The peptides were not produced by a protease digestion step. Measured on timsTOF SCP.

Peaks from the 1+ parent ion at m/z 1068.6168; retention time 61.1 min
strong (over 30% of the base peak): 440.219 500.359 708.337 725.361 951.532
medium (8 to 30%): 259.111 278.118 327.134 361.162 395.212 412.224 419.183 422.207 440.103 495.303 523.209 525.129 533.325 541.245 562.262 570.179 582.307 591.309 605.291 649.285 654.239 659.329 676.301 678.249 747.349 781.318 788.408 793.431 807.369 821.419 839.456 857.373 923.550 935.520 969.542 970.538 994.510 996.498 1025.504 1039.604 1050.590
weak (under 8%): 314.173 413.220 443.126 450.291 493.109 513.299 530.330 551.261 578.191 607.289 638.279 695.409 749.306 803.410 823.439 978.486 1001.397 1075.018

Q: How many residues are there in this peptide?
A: Residue count: 9.

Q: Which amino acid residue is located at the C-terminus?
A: The residue is valine (V).

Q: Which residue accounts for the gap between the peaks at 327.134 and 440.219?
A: The difference is 113.085, which corresponds to leucine or isoleucine (L/I), residue mass 113.084.

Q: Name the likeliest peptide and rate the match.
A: (-17.03)-QQSIERLLV
Confidence: high, 99%

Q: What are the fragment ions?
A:
y_4: 500.359
b_3: 327.134
b_4: 440.219
b_6: 725.361
b_8: 951.532
b_4-H2O: 422.207
b_6-NH3: 708.337
b_7-NH3: 821.419
a_4: 412.224
a_8: 923.550
precursor-H2O: 1050.590
a_4 iso1: 413.220

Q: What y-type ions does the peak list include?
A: y4.

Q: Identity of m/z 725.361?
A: m/z 725.361 is due to b_6, that is, the first 6 residues (QQSIER), charge 1+.

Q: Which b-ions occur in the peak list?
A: b3, b4, b6 and b8.